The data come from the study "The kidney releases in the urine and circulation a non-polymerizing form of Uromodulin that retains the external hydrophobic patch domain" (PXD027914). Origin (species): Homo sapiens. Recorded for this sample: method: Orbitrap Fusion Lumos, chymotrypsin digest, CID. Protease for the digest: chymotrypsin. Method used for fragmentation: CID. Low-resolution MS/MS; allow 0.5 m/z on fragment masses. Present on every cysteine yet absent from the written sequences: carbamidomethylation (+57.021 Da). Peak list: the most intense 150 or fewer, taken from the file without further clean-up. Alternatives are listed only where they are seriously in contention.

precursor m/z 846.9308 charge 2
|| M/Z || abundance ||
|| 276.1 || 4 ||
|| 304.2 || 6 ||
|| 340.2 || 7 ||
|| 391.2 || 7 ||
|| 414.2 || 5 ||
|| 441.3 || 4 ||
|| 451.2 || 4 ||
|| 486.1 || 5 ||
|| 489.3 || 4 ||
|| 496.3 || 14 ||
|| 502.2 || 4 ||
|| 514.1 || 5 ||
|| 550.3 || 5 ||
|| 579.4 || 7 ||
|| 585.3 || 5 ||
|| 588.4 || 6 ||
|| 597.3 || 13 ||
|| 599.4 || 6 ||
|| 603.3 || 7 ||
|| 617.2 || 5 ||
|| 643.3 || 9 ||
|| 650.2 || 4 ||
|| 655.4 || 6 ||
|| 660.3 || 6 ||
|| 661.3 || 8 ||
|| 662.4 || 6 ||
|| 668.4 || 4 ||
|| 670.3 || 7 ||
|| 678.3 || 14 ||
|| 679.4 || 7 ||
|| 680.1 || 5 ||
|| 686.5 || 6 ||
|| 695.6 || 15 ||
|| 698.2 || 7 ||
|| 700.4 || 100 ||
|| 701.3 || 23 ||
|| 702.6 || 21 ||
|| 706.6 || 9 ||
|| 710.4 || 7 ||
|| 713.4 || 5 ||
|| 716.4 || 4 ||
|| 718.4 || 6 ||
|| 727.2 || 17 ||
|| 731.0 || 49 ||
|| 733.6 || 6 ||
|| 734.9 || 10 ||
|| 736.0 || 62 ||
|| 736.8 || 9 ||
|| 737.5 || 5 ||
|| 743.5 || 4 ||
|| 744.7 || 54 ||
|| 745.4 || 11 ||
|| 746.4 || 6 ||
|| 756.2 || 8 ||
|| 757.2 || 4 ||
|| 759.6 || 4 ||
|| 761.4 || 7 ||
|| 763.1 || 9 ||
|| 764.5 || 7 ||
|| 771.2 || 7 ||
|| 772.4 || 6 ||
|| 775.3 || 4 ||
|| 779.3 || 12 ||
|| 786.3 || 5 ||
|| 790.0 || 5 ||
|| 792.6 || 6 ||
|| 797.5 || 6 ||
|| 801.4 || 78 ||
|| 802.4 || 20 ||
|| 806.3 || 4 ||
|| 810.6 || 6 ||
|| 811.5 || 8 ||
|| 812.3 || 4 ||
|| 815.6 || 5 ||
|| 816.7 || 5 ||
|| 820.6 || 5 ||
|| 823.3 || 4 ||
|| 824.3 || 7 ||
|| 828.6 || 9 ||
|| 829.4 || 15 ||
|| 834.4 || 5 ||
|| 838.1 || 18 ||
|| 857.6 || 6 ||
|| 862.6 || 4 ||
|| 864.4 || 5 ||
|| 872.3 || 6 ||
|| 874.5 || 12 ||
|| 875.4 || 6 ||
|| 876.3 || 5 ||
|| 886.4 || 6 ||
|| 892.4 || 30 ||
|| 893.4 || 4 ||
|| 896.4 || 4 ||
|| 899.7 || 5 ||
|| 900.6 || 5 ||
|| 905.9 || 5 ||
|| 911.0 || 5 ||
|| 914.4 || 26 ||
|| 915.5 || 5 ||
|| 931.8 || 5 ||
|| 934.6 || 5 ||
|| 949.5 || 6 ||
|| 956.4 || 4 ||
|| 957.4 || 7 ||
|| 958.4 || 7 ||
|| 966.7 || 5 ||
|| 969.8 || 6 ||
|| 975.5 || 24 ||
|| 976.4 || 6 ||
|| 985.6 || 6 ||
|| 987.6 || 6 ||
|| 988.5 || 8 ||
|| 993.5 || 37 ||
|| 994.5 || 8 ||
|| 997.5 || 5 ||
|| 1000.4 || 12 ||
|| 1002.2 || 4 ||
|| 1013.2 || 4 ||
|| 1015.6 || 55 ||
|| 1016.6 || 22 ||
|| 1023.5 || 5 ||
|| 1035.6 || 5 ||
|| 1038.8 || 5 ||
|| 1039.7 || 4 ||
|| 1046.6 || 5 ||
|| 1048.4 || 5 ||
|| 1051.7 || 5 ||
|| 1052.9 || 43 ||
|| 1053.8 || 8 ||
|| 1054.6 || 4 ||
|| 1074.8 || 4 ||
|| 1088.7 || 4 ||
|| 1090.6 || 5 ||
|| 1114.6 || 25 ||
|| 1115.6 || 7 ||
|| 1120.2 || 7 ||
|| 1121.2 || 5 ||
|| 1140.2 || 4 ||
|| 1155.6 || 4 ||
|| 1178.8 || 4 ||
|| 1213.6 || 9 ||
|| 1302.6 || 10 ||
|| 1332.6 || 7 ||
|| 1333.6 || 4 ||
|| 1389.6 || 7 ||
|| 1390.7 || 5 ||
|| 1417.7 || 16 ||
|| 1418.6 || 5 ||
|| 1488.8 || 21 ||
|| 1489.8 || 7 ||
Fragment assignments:
- y6, 700.4
- y7, 801.4
- b14-H2O(2+), 736.0
- y9, 1015.6
- b14(2+), 744.7
- b9, 993.5
- b8, 892.4
- y8, 914.4
- y10, 1114.6
- b9-H2O, 975.5
- y6 13C, 701.3
- y9 13C, 1016.6
- b14, 1488.8
- y7 13C, 802.4
- p-H2O(2+), 838.1
- y13, 1417.7
- b13(2+), 695.6
- b6, 678.3
- b7, 779.3
- b8-H2O, 874.5
- y12, 1302.6
- b9 13C, 994.5
- b6-NH3, 661.3
- b13, 1389.6
- b12, 1332.6
- y5, 603.3
- b7-H2O, 761.4
- b3, 391.2
- b6 13C, 679.4
- b14 13C, 1489.8
- y10 13C, 1115.6
- y2, 304.2
- b6-H2O, 660.3
- y8 13C, 915.5
- y5-H2O, 585.3
- y13 13C, 1418.6
- b13 13C, 1390.7
- y4, 489.3
- b12 13C, 1333.6
- b2, 276.1
- b8 13C, 893.4
Suggested sequence: FQDGMVTLTPNKGVW
Estimated probability: 0.90
Next best: -
PTMs: none
Molecular formula: C77H117N19O22S
Bond coverage: 12 of 14
Species: Homo sapiens
Order not fixed by the main ion series: F1-Q2, G4-M5